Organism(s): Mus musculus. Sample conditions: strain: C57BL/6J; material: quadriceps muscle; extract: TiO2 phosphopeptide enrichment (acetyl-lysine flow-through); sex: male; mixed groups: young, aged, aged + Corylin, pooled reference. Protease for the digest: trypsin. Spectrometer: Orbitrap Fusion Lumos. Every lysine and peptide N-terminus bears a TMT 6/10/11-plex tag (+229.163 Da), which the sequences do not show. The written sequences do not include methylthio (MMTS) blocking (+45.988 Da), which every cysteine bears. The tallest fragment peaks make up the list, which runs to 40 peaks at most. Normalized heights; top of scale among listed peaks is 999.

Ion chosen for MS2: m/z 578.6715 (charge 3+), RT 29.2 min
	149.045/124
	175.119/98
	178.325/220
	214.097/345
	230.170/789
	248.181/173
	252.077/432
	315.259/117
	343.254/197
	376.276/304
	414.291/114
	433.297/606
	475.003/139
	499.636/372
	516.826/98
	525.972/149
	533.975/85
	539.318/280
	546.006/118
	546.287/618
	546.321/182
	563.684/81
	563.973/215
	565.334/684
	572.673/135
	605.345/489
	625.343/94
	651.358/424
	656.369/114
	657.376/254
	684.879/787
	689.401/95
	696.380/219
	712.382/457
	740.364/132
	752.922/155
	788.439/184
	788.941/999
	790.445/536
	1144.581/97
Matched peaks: 230.170 is intact tag, 565.334 is b7++, 433.297 is y2, 605.345 is y4, 651.358 is b9++, 376.276 is y1, 539.318 is y6++, 657.376 is b5, 696.380 is y10++, 343.254 is b1, 572.673 is p-H2O+++, 315.259 is a1, 414.291 is b2, 625.343 is y8++
Hits:
#1 LAAGDKDGDGK	0.99
Molecular formula: C66[13C]12H131N16[15N]3O24 | Theoretical neutral mass: 1732.9928 Da | Intensity explained: 40% | Protein match: Parvalbumin alpha (Pvalb, P32848) | Residues: 87-97 | Observed mass: 1732.993 Da | Peptide ends: one end was not made by the enzyme | Residues the ladder does not order: G4-D5, K6-D7, G8-D9